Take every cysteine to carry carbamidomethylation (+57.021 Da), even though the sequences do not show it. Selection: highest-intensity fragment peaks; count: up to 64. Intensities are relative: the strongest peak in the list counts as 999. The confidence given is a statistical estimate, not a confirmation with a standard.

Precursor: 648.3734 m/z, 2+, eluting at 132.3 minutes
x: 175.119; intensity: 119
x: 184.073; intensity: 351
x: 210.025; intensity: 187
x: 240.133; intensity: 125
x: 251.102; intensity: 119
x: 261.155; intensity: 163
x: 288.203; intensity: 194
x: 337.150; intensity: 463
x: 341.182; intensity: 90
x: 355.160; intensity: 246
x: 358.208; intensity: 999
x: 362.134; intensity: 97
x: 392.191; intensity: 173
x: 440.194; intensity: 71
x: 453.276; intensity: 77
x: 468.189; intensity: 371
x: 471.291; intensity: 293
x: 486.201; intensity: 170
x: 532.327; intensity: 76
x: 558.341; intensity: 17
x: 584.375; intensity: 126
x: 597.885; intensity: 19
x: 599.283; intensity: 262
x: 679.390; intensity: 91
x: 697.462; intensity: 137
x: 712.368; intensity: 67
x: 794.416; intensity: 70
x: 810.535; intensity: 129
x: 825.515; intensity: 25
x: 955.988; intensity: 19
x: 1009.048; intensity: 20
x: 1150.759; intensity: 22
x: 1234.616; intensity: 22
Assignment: (-17.03)-QGVSMLILLPNK - near certain
Modified residues: cyclisation to pyroglutamate on the N-terminus | Precursor mass error: +0.3 ppm | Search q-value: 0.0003 | Protein match: Protein Z-dependent protease inhibitor (serpina10b, A0A1S3SPJ9) | Location: 253-264 | Protein's organism: Salmo salar | Observed mass: 1294.732 Da
Matched peaks: 358.208 (y3) | 337.150 (b4-H2O) | 468.189 (b5-H2O) | 471.291 (y4) | 599.283 (b6) | 355.160 (b4) | 486.201 (b5) | 261.155 (y2) | 697.462 (y6) | 810.535 (y7) | 584.375 (y5) | 240.133 (a3) | 251.102 (b3-NH3) | 341.182 (y3-NH3) | 712.368 (b7)

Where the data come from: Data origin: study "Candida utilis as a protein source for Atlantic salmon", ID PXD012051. The sample analysed here came from Salmo salar. Sample conditions: material: blood plasma. Digested with trypsin. Acquisition was done on Q Exactive.